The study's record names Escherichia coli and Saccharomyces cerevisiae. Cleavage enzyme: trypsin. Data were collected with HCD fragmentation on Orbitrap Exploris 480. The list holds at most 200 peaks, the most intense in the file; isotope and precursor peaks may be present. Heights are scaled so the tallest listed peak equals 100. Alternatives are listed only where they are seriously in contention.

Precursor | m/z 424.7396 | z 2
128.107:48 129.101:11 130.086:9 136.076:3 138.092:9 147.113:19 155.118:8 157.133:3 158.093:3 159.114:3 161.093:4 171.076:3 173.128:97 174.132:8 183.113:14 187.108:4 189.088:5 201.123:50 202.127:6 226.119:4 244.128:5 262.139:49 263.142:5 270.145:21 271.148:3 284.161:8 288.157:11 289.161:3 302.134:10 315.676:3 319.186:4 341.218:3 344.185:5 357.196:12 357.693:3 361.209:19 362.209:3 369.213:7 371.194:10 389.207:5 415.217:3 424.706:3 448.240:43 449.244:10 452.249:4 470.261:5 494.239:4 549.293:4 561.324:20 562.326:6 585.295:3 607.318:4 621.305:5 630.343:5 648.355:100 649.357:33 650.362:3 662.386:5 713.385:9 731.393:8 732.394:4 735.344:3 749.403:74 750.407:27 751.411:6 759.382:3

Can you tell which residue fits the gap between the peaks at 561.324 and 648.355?
A residue mass of 87.032, that of serine (S), matches the observed gap of 87.031.

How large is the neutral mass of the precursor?
By the relation M = (m/z − 1.00728) × 2, M is 847.465 Da.

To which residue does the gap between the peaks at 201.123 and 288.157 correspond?
The distance between the peaks is 87.034, which fits the residue mass of serine (S), 87.032.

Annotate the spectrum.
147.11,y1
262.14,y2
361.21,y3
448.24,y4
561.32,y5
648.36,y6
749.40,y7
201.12,b2
288.16,b3
129.10,y1-H2O
130.09,y1-NH3
244.13,y2-H2O
344.19,y3-NH3
630.34,y6-H2O
315.68,y6-H2O^2
731.39,y7-H2O
183.11,b2-H2O
270.15,b3-H2O
470.26,b5-H2O
173.13,a2
159.11,internal-SV-CO
161.09,internal-TS-CO
171.08,internal-TS-H2O
187.11,internal-SV
189.09,internal-TS
302.13,internal-SVD
415.22,internal-LSVD
174.13,a2 iso1
202.13,b2 iso1
263.14,y2 iso1
271.15,b3-H2O iso1
289.16,b3 iso1
362.21,y3 iso1
449.24,y4 iso1
562.33,y5 iso1
649.36,y6 iso1
650.36,y6 iso2
732.39,y7-H2O iso1
750.41,y7 iso1
751.41,y7 iso2

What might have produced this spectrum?
  VTSLSVDK [0.99]

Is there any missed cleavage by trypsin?
Missed sites: 0.